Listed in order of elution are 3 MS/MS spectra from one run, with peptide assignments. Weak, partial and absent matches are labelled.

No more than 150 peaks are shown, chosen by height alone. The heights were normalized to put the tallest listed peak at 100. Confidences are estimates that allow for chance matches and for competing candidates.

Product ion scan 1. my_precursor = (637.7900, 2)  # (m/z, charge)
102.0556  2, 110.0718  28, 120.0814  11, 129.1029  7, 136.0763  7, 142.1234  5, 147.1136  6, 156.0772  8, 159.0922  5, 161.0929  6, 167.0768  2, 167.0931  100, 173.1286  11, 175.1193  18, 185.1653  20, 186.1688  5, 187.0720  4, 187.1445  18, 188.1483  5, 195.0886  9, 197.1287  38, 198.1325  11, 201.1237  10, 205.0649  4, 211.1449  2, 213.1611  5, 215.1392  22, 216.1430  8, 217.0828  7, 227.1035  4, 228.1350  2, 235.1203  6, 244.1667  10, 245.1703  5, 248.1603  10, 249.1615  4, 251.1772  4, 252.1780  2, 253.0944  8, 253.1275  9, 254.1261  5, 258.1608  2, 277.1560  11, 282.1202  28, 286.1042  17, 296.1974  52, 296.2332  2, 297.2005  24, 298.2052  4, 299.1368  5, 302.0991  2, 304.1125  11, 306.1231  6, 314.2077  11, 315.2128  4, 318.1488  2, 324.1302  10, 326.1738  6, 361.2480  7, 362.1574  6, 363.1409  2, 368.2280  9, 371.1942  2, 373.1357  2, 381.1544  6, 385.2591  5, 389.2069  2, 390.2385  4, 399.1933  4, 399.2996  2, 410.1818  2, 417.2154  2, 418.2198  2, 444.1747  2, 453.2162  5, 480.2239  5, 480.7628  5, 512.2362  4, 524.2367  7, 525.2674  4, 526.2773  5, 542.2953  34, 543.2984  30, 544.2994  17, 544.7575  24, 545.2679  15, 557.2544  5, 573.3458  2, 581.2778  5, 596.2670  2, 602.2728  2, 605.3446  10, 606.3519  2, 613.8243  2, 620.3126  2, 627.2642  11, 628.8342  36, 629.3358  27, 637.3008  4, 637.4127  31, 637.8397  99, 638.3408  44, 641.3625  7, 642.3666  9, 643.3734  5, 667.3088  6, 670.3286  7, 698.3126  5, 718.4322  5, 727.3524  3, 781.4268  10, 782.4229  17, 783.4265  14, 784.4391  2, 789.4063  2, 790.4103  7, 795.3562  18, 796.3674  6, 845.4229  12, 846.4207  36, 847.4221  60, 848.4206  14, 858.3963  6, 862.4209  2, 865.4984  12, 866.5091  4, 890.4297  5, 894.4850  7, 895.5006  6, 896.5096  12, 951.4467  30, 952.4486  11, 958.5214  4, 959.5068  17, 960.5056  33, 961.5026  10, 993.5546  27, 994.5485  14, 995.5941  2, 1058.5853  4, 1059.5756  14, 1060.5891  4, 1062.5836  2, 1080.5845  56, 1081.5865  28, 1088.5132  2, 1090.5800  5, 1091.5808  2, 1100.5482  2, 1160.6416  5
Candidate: ADHGVQAC(cam)FNR
How sure: likely, 65%
Peak assignments:
mz,ion
175.1193,y1
596.2670,y4
667.3088,y5
795.3562,y6
951.4467,y8
1088.5132,y9
544.7575,y9^2+
602.2728,y10^2+
187.0720,b2
324.1302,b3
381.1544,b4
480.2239,b5
418.2198,y3-H2O
306.1231,b3-H2O
363.1409,b4-H2O
110.0718,imm(H)
120.0814,imm(F)
952.4486,y8 M+1

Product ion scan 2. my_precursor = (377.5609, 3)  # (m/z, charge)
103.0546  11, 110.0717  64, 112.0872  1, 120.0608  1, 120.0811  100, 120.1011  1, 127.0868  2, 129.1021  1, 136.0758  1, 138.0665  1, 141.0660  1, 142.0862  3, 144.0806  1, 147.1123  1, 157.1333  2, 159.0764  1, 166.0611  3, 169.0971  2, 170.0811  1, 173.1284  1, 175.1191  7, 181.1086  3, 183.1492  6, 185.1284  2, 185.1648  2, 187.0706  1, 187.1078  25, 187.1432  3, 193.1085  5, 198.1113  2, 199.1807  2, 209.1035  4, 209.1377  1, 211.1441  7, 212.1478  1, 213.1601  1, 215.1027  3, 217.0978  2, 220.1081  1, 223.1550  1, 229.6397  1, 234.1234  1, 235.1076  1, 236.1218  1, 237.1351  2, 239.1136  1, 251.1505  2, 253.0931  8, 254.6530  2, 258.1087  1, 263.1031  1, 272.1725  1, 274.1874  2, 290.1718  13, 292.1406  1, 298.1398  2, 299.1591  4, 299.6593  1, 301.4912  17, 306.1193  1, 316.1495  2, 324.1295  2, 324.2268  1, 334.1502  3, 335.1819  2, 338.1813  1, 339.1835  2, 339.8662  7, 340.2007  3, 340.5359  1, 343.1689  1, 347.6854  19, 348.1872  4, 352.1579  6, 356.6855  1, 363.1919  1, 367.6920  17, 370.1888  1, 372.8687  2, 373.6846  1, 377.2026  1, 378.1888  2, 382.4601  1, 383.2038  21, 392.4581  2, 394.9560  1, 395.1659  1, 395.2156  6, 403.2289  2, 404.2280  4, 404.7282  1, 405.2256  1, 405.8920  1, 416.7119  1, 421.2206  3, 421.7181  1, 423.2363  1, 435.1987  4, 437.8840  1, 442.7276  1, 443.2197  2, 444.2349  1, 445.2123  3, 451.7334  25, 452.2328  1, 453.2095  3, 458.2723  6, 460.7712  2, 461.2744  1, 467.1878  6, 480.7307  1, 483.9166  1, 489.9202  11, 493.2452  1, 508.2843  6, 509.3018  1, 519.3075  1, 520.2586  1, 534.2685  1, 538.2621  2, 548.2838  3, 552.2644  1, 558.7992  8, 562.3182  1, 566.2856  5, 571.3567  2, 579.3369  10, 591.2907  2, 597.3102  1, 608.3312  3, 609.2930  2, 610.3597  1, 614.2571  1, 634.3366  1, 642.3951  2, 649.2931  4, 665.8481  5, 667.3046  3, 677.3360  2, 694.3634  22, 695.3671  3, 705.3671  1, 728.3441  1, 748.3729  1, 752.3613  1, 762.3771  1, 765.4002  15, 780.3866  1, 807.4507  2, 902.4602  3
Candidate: LPLLPH(cam)EVR
How sure: likely, 70%
Peak assignments:
mz,ion
175.1191,y1
274.1874,y2
403.2289,y3
597.3102,y4
299.1591,y4^2+
694.3634,y5
347.6854,y5^2+
807.4507,y6
404.2280,y6^2+
460.7712,y7^2+
339.8662,y8^3+
211.1441,b2
324.2268,b3
677.3360,y5-NH3
183.1492,a2
405.2256,int(LPH(cam))
534.2685,int(LPH(cam)E)
110.0717,imm(H)
112.0872,imm(R-NH3)
212.1478,b2 M+1
299.6593,y4^2+ M+1
340.2007,y8^3+ M+1
340.5359,y8^3+ M+2
348.1872,y5^2+ M+1
404.7282,y6^2+ M+1
461.2744,y7^2+ M+1
695.3671,y5 M+1

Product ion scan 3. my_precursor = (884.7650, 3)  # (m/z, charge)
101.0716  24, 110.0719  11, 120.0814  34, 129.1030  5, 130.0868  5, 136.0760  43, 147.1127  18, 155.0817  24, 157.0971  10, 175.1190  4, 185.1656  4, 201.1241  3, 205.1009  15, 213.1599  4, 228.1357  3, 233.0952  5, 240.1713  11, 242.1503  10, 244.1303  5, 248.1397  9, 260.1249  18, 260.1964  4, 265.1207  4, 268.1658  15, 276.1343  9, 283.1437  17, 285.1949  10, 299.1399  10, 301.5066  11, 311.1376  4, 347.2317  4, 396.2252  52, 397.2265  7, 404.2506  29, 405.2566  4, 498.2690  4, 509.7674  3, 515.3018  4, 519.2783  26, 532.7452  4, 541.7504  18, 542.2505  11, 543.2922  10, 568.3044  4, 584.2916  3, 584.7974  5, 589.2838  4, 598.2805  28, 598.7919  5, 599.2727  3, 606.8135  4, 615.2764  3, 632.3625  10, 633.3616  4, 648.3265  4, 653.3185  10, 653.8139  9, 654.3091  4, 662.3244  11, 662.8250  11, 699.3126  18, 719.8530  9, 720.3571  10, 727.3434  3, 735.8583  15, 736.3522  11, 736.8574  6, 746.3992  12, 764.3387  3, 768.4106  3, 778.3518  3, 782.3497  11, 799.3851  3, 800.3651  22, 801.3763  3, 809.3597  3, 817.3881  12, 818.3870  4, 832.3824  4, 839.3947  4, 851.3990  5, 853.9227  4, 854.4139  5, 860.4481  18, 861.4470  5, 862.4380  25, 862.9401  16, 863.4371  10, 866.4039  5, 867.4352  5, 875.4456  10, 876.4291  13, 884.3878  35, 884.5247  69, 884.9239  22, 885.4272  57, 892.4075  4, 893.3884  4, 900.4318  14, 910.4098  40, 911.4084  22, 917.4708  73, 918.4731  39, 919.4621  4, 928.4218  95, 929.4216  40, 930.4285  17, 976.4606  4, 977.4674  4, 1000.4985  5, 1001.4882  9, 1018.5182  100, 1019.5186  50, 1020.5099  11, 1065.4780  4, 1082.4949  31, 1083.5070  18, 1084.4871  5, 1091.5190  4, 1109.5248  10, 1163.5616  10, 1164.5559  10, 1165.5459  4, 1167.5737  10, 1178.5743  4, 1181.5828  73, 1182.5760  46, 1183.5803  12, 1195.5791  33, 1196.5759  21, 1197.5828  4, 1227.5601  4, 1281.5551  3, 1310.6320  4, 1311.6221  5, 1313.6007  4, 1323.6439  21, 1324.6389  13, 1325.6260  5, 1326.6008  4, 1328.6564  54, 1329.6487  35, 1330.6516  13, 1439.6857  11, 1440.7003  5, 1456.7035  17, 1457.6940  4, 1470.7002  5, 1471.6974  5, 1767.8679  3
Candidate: TMEVHTTQPGLQFYTGNNLDGSLK picked at isotope +1
How sure: near certain, 99%
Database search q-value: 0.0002
Source protein: Aldose 1-epimerase (GALM, A0A8V0YZL3)
Location: 270-293
Peak assignments:
mz,ion
147.1127,y1
260.1964,y2
347.2317,y3
404.2506,y4
519.2783,y5
632.3625,y6
746.3992,y7
860.4481,y8
917.4708,y9
1018.5182,y10
509.7674,y10^2+
1181.5828,y11
1328.6564,y12
1456.7035,y13
862.4380,y16^2+
233.0952,b2
699.3126,b6
800.3651,b7
928.4218,b8
1082.4949,b10
541.7504,b10^2+
1195.5791,b11
1323.6439,b12
662.3244,b12^2+
1470.7002,b13
735.8583,b13^2+
817.3881,b14^2+
129.1030,y1-H2O
130.0868,y1-NH3
900.4318,y9-NH3
1000.4985,y10-H2O
1001.4882,y10-NH3
1163.5616,y11-H2O
1164.5559,y11-NH3
1310.6320,y12-H2O
1311.6221,y12-NH3
1439.6857,y13-NH3
719.8530,y13-H2O^2+
853.9227,y16-NH3^2+
782.3497,b7-H2O
910.4098,b8-H2O
1065.4780,b10-NH3
532.7452,b10-H2O^2+
589.2838,b11-H2O^2+
653.3185,b12-H2O^2+
727.3434,b13-NH3^2+
205.1009,a2
155.0817,int(PG)
201.1241,int(SL)
228.1357,int(NL)
242.1503,int(LQ)
248.1397,int(QF-CO)
265.1207,int(YT)
268.1658,int(PGL)
276.1343,int(QF)
283.1437,int(FY-CO)
311.1376,int(FY)
396.2252,int(QPGL)
543.2922,int(PGLQF)
101.0716,imm(Q)
110.0719,imm(H)
120.0814,imm(F)
136.0760,imm(Y)
397.2265,int(QPGL) M+1
405.2566,y4 M+1
542.2505,b10^2+ M+1
633.3616,y6 M+1
662.8250,b12^2+ M+1
720.3571,y13-H2O^2+ M+1
861.4470,y8 M+1
862.9401,y16^2+ M+1
863.4371,y16^2+ M+2
911.4084,b8-H2O M+1
918.4731,y9 M+1
929.4216,b8 M+1
930.4285,b8 M+2
1019.5186,y10 M+1
1083.5070,b10 M+1
1182.5760,y11 M+1
1183.5803,y11 M+2
1196.5759,b11 M+1
1197.5828,b11 M+2
1324.6389,b12 M+1
1329.6487,y12 M+1
1330.6516,y12 M+2
1440.7003,y13-NH3 M+1
1471.6974,b13 M+1

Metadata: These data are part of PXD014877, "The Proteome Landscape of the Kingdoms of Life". Conditions of this sample: organism: Gallus gallus; fraction: high-pH fraction 7. Peptides were produced with trypsin as the protease. Precursors were fragmented using HCD; instrument: Q Exactive.